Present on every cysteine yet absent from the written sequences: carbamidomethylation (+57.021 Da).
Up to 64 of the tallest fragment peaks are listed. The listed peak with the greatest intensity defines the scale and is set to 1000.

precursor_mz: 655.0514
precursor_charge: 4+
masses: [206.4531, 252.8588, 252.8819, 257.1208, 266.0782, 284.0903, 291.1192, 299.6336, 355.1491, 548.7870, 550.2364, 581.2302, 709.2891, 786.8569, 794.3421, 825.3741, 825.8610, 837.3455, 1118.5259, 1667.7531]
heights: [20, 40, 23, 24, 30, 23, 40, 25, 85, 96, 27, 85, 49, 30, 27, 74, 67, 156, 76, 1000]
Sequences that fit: {"HEEGQQQLPGGNHSPGQHHMQQR": "60%", "something else": "40%"}
Observed mass: 2616.176 Da
Identified fragments:
1118.53,y9
1667.75,y15
581.23,b5
291.12,b5++
709.29,b6
355.15,b6++
837.35,b7
825.37,y15-H2O++
825.86,y15-NH3++
550.24,PGGNHS internal

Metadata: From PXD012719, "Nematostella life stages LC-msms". Organism(s): Nematostella vectensis. The digest was prepared with trypsin. MS instrument: Q Exactive. Multiply charged fragments may be listed at their singly charged m/z, since the data were charge-deconvoluted.